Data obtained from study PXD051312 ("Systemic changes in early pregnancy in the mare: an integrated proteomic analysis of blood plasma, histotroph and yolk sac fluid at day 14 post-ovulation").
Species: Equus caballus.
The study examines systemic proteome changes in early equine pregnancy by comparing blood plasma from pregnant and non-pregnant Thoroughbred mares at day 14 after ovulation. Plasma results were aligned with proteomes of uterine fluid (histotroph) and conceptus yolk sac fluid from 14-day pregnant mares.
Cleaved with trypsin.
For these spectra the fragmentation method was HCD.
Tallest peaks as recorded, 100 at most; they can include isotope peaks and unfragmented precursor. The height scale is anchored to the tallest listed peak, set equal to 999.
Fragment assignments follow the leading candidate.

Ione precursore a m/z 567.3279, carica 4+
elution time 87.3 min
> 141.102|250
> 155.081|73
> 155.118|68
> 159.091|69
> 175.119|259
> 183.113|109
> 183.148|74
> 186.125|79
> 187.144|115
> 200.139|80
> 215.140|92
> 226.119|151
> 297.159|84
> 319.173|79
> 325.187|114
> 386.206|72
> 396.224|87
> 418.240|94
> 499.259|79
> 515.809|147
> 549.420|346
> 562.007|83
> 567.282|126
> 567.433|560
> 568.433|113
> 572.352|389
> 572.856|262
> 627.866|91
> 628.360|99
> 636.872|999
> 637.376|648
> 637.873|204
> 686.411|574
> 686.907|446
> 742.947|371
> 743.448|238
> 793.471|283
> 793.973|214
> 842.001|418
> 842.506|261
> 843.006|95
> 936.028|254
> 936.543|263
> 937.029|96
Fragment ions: y12²⁺ = 636.872; y12²⁺ M+1 = 637.376; y13²⁺ = 686.411; y13²⁺ M+1 = 686.907; y16²⁺ = 842.001; y11²⁺ = 572.352; y14²⁺ = 742.947; y15²⁺ = 793.471; y11²⁺ M+1 = 572.856; y16²⁺ M+1 = 842.506; y1 = 175.119; y18²⁺ = 936.028; a2 = 141.102; y14²⁺ M+1 = 743.448; y15²⁺ M+1 = 793.973; y12²⁺ M+2 = 637.873; internal PQ = 226.119; y10²⁺ = 515.809; internal TL-CO = 187.144; internal PQV = 325.187; y12-NH3²⁺ = 628.360; y16²⁺ M+2 = 843.006; y4 = 418.240; internal TL = 215.140; y12-H2O²⁺ = 627.866; b4 = 396.224; b3 = 297.159; internal GK = 186.125; y3 = 319.173
Candidate: APQVSTPTLVEIGRTLGKVGSR
Conf.: almost certain
Calculated monoisotopic mass: 2265.2805 Da
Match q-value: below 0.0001
Taxon: Equus caballus